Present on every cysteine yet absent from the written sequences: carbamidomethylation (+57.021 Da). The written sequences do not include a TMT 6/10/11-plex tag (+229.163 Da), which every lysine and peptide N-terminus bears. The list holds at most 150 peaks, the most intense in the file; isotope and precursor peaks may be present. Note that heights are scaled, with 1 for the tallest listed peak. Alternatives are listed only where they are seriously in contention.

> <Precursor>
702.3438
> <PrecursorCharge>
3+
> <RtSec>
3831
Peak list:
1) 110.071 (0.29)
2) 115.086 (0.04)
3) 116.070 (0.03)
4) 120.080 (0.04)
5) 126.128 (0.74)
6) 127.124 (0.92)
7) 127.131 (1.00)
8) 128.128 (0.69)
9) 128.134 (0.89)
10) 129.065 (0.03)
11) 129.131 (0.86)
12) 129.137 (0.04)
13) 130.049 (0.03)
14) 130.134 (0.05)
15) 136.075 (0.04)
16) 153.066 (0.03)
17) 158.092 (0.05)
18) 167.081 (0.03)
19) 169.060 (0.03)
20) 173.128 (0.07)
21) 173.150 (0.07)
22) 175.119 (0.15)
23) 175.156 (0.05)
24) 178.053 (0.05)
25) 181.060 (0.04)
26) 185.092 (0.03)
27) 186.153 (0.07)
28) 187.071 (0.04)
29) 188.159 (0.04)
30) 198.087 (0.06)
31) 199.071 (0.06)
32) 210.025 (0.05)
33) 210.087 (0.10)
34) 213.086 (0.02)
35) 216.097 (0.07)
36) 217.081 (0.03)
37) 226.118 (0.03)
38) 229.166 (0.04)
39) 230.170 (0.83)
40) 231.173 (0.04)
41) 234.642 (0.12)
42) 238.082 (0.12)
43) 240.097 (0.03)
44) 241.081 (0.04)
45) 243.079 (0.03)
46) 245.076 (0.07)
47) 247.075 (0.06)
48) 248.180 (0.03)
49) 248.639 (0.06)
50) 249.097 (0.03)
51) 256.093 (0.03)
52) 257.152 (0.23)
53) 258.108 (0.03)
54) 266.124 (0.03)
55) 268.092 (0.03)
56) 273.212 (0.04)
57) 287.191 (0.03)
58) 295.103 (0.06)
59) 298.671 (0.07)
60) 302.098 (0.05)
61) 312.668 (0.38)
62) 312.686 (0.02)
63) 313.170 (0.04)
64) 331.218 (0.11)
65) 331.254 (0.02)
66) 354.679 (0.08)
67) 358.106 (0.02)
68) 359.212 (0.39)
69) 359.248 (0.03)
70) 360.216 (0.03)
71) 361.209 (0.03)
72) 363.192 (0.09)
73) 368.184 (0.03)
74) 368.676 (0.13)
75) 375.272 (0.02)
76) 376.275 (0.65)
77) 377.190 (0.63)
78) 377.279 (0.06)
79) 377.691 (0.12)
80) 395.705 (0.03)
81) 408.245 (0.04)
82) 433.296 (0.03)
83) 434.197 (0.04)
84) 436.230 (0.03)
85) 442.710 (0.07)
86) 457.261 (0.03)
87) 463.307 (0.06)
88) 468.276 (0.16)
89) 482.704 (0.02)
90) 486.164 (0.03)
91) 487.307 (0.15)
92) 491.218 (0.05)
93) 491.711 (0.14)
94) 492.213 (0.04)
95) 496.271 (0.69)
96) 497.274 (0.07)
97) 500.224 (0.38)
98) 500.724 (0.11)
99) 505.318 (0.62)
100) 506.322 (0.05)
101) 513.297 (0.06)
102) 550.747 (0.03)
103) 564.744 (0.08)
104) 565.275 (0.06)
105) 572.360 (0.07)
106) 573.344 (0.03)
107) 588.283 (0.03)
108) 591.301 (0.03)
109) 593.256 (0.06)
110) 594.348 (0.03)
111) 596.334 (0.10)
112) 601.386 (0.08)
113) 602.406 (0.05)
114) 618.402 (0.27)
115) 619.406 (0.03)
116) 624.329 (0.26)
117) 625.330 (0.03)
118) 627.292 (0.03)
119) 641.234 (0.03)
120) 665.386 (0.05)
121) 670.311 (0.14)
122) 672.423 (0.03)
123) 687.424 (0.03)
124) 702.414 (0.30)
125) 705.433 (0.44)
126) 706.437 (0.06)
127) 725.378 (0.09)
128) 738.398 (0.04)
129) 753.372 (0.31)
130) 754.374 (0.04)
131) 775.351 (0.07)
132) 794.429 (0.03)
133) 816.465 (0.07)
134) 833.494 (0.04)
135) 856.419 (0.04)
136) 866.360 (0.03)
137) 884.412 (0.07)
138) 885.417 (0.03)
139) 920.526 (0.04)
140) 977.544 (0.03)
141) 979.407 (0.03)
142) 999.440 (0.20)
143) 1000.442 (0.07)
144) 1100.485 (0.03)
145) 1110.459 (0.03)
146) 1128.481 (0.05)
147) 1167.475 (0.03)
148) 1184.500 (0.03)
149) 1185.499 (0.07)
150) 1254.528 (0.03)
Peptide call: EHQEMDEGSQSLEK [secure]
Modifications: only the fixed ones; Theoretical neutral mass: 2104.0148 Da; Mass error: -2.5 ppm; Share of listed intensity explained: 79%; Backbone bonds with an ion: 13 of 13; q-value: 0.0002; Source protein: Protein ELYS (AHCTF1, Q8WYP5); Position in protein: 1287-1300; Species: Homo sapiens; Neutral mass: 2104.010 Da; Order taken from the database: none
Peak identities: {"110.071": "H immonium", "126.128": "reporter", "127.124": "reporter", "127.131": "reporter", "128.128": "reporter", "128.134": "reporter", "129.131": "reporter", "129.137": "reporter", "130.134": "reporter", "169.060": "int(EG-H2O)", "187.071": "int(EG)", "198.087": "int(SQ-H2O)", "216.097": "int(SQ)", "217.081": "int(DE-CO)", "230.170": "tag ion", "231.173": "tag ion isotope", "240.097": "int(QE-H2O)", "245.076": "int(DE)", "247.075": "int(MD)", "248.639": "b2 2+", "258.108": "int(QE)", "266.124": "int(HQ)", "302.098": "int(DEG)", "312.668": "b3 2+", "313.170": "b3 2+ isotope", "331.218": "a1", "359.212": "b1", "359.248": "y1-NH3", "360.216": "b1 isotope", "368.184": "b4-H2O 2+", "368.676": "b4-NH3 2+", "376.275": "y1", "377.190": "b4 2+", "377.279": "y1 isotope", "377.691": "b4 2+ isotope", "408.245": "y5-H2O 2+", "434.197": "b5-NH3 2+", "442.710": "b5 2+", "468.276": "a2", "487.307": "y2-H2O", "491.218": "b6-H2O 2+", "491.711": "b6-NH3 2+", "492.213": "b6-NH3 2+ isotope", "496.271": "b2", "497.274": "b2 isotope", "500.224": "b6 2+", "500.724": "b6 2+ isotope", "505.318": "y2", "506.322": "y2 isotope", "564.744": "b7 2+", "593.256": "b8 2+", "596.334": "a3", "618.402": "y3", "619.406": "y3 isotope", "624.329": "b3", "625.330": "b3 isotope", "687.424": "y4-H2O", "705.433": "y4", "706.437": "y4 isotope", "725.378": "a4", "753.372": "b4", "754.374": "b4 isotope", "816.465": "y5-NH3", "833.494": "y5", "856.419": "a5", "884.412": "b5", "885.417": "b5 isotope", "920.526": "y6", "977.544": "y7", "999.440": "b6", "1000.442": "b6 isotope", "1100.485": "a7", "1128.481": "b7", "1185.499": "b8", "1254.528": "b9-H2O"}

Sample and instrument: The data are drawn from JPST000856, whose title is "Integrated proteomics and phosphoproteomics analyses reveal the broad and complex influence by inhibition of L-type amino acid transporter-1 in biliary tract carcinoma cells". Taxonomy: Homo sapiens. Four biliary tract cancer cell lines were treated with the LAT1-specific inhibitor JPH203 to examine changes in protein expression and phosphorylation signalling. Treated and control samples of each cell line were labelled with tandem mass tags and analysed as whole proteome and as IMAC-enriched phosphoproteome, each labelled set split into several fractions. The sample: strain: KKU-055; material: biliary tract cancer cells; extract: whole proteome. Digestion was done with trypsin. Acquisition instrument: Q Exactive.